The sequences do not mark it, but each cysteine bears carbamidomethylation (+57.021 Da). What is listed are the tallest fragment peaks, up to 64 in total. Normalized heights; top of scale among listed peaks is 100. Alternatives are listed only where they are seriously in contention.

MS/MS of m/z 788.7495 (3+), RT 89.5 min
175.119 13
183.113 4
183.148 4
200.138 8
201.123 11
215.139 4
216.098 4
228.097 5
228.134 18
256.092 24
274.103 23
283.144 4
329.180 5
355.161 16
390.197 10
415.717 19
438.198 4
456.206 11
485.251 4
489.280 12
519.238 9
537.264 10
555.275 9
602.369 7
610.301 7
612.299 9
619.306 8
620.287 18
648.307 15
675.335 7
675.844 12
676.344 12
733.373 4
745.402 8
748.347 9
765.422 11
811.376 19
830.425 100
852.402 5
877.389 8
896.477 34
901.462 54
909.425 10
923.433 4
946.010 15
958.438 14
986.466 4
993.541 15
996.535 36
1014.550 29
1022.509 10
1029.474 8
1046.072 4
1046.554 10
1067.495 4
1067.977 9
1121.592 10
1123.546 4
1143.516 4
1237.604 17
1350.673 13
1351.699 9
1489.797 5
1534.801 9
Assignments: no ion series assigned
Best hit: no confident match
Precursor neutral mass: 2363.227 Da

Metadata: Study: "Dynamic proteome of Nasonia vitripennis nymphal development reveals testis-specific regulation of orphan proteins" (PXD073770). Sample origin: Nasonia vitripennis. The proteins underwent trypsin digestion. MS used: Q Exactive HF.